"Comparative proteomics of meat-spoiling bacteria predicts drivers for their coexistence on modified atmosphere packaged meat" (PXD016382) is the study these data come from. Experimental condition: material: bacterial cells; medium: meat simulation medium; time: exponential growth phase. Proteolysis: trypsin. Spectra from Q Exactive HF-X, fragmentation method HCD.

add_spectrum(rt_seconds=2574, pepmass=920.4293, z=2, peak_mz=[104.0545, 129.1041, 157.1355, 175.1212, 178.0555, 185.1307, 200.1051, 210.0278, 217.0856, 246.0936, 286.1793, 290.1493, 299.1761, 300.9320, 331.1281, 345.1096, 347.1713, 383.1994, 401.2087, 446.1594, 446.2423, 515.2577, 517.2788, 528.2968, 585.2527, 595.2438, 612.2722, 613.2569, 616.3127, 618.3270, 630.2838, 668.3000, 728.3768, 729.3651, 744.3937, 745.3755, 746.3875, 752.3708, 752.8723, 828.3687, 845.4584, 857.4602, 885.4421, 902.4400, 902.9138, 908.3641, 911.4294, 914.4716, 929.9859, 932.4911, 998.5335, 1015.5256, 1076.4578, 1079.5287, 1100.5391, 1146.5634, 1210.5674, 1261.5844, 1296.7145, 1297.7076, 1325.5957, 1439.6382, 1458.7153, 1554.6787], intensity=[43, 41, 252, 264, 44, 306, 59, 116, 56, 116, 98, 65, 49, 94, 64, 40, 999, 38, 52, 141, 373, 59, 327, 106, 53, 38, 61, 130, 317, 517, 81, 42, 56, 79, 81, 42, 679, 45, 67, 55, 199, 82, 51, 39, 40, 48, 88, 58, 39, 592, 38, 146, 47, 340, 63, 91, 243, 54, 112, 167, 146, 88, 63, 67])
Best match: ALTDNDMM[Oxidation]SVQTAVGDR, probability 0.99
Mods: oxidation on M8
Elemental formula: C72H122N22O30S2
Calculated mass: 1838.8139 Da
Mass error: +16.4 ppm
Intensity explained: 77%
Backbone bonds with an ion: 15 of 16
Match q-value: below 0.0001
Source protein: Phosphoglucosamine mutase (glmM, A0ABS7V340)
Measured neutral mass: 1838.844 Da
Ions assigned: 104.0545 (imm(M)) | 157.1355 (a2) | 175.1212 (y1) | 185.1307 (b2) | 217.0856 (internal TD) | 286.1793 (b3) | 290.1493 (y2) | 331.1281 (internal TDN) | 345.1096 (internal DND) | 347.1713 (y3) | 383.1994 (b4-18) | 401.2087 (b4) | 446.1594 (internal TDND) | 446.2423 (y4) | 515.2577 (b5) | 517.2788 (y5) | 612.2722 (b6-18) | 613.2569 (b6-17) | 618.3270 (y6) | 630.2838 (b6) | 728.3768 (y7-18) | 729.3651 (y7-17) | 746.3875 (y7) | 828.3687 (y15^2+) | 845.4584 (y8) | 908.3641 (b8) | 911.4294 (p-18^2+) | 914.4716 (y9-18) | 932.4911 (y9) | 1015.5256 (y10-64) | 1076.4578 (b10-18) | 1079.5287 (y10) | 1146.5634 (y11-64) | 1210.5674 (y11) | 1325.5957 (y12) | 1439.6382 (y13) | 1554.6787 (y14)